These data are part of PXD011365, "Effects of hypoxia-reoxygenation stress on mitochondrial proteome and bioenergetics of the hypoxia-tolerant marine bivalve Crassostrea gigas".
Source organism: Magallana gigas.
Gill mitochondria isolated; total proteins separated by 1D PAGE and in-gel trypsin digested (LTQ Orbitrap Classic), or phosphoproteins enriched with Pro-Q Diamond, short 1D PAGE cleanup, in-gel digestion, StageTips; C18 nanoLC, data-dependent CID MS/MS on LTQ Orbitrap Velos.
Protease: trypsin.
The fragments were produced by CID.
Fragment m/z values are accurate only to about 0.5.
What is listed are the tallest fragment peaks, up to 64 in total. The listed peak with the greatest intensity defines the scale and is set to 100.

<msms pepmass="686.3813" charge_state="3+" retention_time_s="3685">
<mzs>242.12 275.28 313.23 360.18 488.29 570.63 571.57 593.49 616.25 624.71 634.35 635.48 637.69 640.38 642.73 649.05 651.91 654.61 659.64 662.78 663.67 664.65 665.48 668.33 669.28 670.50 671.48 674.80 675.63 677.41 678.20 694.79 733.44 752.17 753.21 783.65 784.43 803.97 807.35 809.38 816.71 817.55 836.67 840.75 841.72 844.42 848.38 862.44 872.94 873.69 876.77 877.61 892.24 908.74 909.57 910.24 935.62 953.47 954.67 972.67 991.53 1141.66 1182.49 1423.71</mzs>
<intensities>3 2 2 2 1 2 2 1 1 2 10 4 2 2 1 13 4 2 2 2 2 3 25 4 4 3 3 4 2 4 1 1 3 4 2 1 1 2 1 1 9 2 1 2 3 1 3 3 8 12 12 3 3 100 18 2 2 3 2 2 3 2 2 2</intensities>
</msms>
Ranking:
1. LKAIEDLGLLEEVPM[Oxidation]DKK	confident, 99%
PTMs: oxidation on M15
Formula: C91H157N21O30S
Precursor error: +4.6 ppm
Matched intensity: 50%
Bond coverage: 10 of 17
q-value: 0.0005
Protein: Alpha-aminoadipic semialdehyde synthase, mitochondrial (CGI_10022642, K1Q1Q9)
Residues: 775-792
Measured neutral mass: 2056.122 Da
Residues whose order the peaks leave open: E5-L9, P14-D16
Annotated peaks:
| m/z | ion |
|---|---|
| 242.12 | b2 |
| 634.35 | y5 |
| 635.48 | y5 isotope |
| 649.05 | y17+++ |
| 662.78 | b12++ |
| 733.44 | y6 |
| 816.71 | y14++ |
| 862.44 | y7 |
| 872.94 | y15++ |
| 892.24 | b16++ |
| 908.74 | y16++ |
| 953.47 | b9 |
| 991.53 | y8 |